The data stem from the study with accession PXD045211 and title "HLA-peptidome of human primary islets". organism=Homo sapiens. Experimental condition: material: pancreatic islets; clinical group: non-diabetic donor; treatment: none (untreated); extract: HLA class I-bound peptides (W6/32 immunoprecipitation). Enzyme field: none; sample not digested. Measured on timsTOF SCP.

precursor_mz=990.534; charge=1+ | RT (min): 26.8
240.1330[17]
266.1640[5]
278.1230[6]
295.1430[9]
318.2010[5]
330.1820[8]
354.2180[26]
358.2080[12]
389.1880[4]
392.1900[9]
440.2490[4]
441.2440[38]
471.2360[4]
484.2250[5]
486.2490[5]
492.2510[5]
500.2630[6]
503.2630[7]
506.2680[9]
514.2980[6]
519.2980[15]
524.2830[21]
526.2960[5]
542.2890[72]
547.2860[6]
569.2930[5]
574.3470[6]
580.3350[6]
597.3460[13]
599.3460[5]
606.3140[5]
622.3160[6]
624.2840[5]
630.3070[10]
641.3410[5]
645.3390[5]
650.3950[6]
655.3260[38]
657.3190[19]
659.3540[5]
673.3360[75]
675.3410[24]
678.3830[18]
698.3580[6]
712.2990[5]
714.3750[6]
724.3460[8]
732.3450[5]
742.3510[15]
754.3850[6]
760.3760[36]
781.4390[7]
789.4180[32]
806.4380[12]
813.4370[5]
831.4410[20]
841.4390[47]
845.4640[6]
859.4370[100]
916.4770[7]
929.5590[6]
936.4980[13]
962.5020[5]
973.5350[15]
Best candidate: SPQKTMSVL [0.99]
Elemental formula: C42H75N11O14S
Monoisotopic mass: 989.5216 Da
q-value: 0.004
Protein: TP53-binding protein 1 (TP53BP1, Q12888)
Residues: 1028-1036
Taxon: Homo sapiens
Residues whose order the peaks leave open: S1-P2
Fragment ions:
318.2010,y3
678.3830,y6
806.4380,y7
441.2440,b4
542.2890,b5
673.3360,b6
760.3760,b7
859.4370,b8
789.4180,y7-NH3
524.2830,b5-H2O
655.3260,b6-H2O
742.3510,b7-H2O
841.4390,b8-H2O
514.2980,a5
645.3390,a6
831.4410,a8
354.2180,int(PQK)
358.2080,int(QKT)